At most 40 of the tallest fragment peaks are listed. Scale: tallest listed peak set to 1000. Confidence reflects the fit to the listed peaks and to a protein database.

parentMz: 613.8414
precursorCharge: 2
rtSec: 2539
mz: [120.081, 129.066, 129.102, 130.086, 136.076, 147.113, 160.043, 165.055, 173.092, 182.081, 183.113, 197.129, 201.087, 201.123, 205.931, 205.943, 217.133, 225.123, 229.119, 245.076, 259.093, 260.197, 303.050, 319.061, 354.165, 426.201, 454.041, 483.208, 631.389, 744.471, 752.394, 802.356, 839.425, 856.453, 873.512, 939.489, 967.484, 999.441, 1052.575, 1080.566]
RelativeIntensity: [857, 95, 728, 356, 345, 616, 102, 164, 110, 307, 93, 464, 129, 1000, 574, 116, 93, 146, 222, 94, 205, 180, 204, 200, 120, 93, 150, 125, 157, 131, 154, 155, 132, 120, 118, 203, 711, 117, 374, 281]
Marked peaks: y1-H2O+ = 129.102; y1-NH3+ = 130.086; y1+ = 147.113; a2+ = 197.129; b2+ = 225.123; y2+ = 260.197; b3+ = 354.165; b4+ = 483.208; y5+ = 631.389; y6+ = 744.471; b6+ = 752.394; b7+ = 839.425; y7+ = 873.512; a8+ = 939.489; b8+ = 967.484; a9+ = 1052.575; b9+ = 1080.566
Sequence: [Gln->pyro-Glu]-QIEELRSQIK (confidence 0.99)
Modified residues: cyclisation to pyroglutamate on the N-terminus | Bond coverage: 8 of 9 | From protein: Keratin, type I cytoskeletal 20 (KRT20, P35900)

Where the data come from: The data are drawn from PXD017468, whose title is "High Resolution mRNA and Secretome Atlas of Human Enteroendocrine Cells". Origin (species): Homo sapiens. Sample details: material: organoid conditioned medium; treatment: forskolin; dose: 10 µM; time: 24 h secretion after 5 days differentiation; extract: 10 kDa filtrate, endogenous peptides. The proteins underwent trypsin digestion. Instrument and fragmentation method: Q Exactive HF, HCD.